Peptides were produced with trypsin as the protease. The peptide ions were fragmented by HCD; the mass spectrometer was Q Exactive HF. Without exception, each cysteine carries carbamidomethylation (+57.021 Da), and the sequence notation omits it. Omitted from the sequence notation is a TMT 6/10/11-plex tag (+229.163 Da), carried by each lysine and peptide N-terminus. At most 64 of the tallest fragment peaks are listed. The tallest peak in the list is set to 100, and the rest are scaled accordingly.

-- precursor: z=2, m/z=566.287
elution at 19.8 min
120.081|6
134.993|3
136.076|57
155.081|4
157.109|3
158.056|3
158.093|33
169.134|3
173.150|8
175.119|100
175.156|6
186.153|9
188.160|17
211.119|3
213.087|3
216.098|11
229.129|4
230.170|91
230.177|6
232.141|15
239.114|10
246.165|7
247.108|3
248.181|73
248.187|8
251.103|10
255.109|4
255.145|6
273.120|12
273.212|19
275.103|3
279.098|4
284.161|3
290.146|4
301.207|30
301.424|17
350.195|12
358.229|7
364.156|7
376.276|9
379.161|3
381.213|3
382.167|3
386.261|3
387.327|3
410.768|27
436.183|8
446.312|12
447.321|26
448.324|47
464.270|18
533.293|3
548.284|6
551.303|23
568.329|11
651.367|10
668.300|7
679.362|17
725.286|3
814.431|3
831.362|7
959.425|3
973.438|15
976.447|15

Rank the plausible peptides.
AYSQYDR
Chance of being right: 0.99

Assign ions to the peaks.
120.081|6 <?>
134.993|3 <?>
136.076|57 <Imm-Y>
155.081|4 <?>
157.109|3 <y1-H2O>
158.056|3 <?>
158.093|33 <y1-NH3>
169.134|3 <?>
173.150|8 <?>
175.119|100 <y1>
175.156|6 <?>
186.153|9 <?>
188.160|17 <?>
211.119|3 <?>
213.087|3 <?>
216.098|11 <?>
229.129|4 <?>
230.170|91 <whole tag>
230.177|6 <?>
232.141|15 <?>
239.114|10 <?>
246.165|7 <?>
247.108|3 <?>
248.181|73 <?>
248.187|8 <?>
251.103|10 <?>
255.109|4 <?>
255.145|6 <?>
273.120|12 <y2-NH3>
273.212|19 <a1>
275.103|3 <?>
279.098|4 <?>
284.161|3 <?>
290.146|4 <y2>
301.207|30 <b1>
301.424|17 <?>
350.195|12 <?>
358.229|7 <?>
364.156|7 <?>
376.276|9 <?>
379.161|3 <internal YSQ>
381.213|3 <?>
382.167|3 <?>
386.261|3 <?>
387.327|3 <?>
410.768|27 <?>
436.183|8 <y3-NH3>
446.312|12 <?>
447.321|26 <?>
448.324|47 <?>
464.270|18 <b2>
533.293|3 <b3-H2O>
548.284|6 <?>
551.303|23 <b3>
568.329|11 <?>
651.367|10 <a4>
668.300|7 <y5>
679.362|17 <b4>
725.286|3 <?>
814.431|3 <?>
831.362|7 <y6>
959.425|3 <?>
973.438|15 <?>
976.447|15 <?>